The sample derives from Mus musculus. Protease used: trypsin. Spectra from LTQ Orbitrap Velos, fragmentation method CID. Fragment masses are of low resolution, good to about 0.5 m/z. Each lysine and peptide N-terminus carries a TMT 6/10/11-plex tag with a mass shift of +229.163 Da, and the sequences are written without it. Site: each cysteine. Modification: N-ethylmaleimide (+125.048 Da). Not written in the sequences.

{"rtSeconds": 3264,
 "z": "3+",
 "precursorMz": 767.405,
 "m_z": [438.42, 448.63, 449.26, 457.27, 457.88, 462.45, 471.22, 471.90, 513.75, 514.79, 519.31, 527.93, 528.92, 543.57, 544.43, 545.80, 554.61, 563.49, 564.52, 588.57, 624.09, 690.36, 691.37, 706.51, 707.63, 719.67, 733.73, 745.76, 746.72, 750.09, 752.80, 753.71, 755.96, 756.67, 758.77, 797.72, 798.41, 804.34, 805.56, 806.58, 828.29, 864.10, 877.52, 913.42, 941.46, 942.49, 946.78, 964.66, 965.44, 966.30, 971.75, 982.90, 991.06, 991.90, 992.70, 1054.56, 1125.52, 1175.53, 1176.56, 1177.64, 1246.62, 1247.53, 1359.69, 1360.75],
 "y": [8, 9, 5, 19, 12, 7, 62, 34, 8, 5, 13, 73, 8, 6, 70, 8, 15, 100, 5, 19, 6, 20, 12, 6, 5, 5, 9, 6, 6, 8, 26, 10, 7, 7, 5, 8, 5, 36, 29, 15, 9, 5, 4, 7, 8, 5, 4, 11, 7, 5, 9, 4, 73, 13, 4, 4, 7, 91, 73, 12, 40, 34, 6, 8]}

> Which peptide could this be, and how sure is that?
MLTDNHLAPNEEYGLVVR
Posterior probability: 99%
Alternative assignments: none found

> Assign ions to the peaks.
706.51 [y6]; 1175.53 [y10]; 588.57 [y10^2]; 1246.62 [y11]; 624.09 [y11^2]; 1359.69 [y12]; 690.36 [b4]; 804.34 [b5]; 941.46 [b6]; 471.22 [b6^2]; 1054.56 [b7]; 527.93 [b7^2]; 1125.52 [b8]; 563.49 [b8^2]; 733.73 [b11^2]; 797.72 [b12^2 or y14-17^2]; 964.66 [b15^2 or y8]; 942.49 [b6 iso1]; 1176.56 [y10 iso1]; 1247.53 [y11 iso1]

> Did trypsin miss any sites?
No missed sites.

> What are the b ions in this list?
b4, b5, b6, b7, b8 and b11.

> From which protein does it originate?
Spatacsin (Spg11, Q3UHA3), residues 2131 to 2148.

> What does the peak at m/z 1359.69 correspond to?
What appears at m/z 1359.69 is y12, namely the last 12 residues (LAPNEEYGLVVR), charge 1+.